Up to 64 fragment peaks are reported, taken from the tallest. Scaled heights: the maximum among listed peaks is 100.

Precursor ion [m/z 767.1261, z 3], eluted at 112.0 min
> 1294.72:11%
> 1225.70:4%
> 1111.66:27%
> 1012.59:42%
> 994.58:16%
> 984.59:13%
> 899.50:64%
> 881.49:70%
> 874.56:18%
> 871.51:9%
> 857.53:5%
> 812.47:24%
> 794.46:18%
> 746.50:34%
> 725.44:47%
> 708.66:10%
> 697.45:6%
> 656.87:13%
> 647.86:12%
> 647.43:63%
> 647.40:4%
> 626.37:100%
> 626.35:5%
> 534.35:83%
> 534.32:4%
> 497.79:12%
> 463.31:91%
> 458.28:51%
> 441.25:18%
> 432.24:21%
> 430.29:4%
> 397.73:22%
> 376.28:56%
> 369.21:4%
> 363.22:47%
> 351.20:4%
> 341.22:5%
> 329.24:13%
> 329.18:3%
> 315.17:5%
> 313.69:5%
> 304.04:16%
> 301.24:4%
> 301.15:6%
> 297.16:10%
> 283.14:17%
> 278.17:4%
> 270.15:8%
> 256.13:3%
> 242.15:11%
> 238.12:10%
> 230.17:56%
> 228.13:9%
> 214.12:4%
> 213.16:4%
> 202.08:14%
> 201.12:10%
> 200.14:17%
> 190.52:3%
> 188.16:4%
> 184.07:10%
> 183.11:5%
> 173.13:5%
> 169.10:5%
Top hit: [TMT6plex]-VEPAVSSIVNSIQVLASK[TMT6plex]
Certainty: almost certain
PTMs: a TMT 6/10/11-plex tag on the N-terminus and a TMT 6/10/11-plex tag on K18
Calculated mass: 2298.3564 Da
Precursor error: +0.0 ppm
Bond coverage: 15 of 17
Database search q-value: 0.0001
Organism: Mus musculus
Measured neutral mass: 2298.356 Da
Stretches of unproven order: P3-A4, S11-I12
Matched peaks:
> 1294.72:11% b11-H2O
> 1225.70:4% b10
> 1111.66:27% b9
> 1012.59:42% b8
> 994.58:16% b8-H2O
> 984.59:13% a8
> 899.50:64% b7
> 881.49:70% b7-H2O
> 874.56:18% y6
> 871.51:9% a7
> 857.53:5% y6-NH3
> 812.47:24% b6
> 794.46:18% b6-H2O
> 746.50:34% y5
> 725.44:47% b5
> 708.66:10% unknown
> 697.45:6% a5
> 656.87:13% unknown
> 647.86:12% unknown
> 647.43:63% y4
> 647.40:4% unknown
> 626.37:100% b4
> 626.35:5% unknown
> 534.35:83% y3
> 534.32:4% unknown
> 497.79:12% unknown
> 463.31:91% y2
> 458.28:51% b2
> 441.25:18% unknown
> 432.24:21% unknown
> 430.29:4% a2
> 397.73:22% unknown
> 376.28:56% y1
> 369.21:4% unknown
> 363.22:47% unknown
> 351.20:4% unknown
> 341.22:5% internal-IQV
> 329.24:13% b1
> 329.18:3% internal-SIQ
> 315.17:5% internal-NSI
> 313.69:5% unknown
> 304.04:16% unknown
> 301.24:4% a1
> 301.15:6% internal-VNS
> 297.16:10% internal-NSI-H2O
> 283.14:17% internal-VNS-H2O
> 278.17:4% unknown
> 270.15:8% unknown
> 256.13:3% unknown
> 242.15:11% internal-IQ
> 238.12:10% unknown
> 230.17:56% whole tag
> 228.13:9% internal-QV
> 214.12:4% internal-VN
> 213.16:4% internal-IV
> 202.08:14% internal-NS
> 201.12:10% internal-SI
> 200.14:17% internal-QV-CO
> 190.52:3% unknown
> 188.16:4% unknown
> 184.07:10% internal-NS-H2O
> 183.11:5% internal-SI-H2O
> 173.13:5% internal-SI-CO
> 169.10:5% internal-PA

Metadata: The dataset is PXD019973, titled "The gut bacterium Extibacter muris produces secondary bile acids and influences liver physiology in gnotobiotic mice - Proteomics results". The sample material stems from Mus musculus. Experimental condition: material: liver. The digest was prepared with trypsin. The mass spectrometer used for acquisition was Q Exactive HF.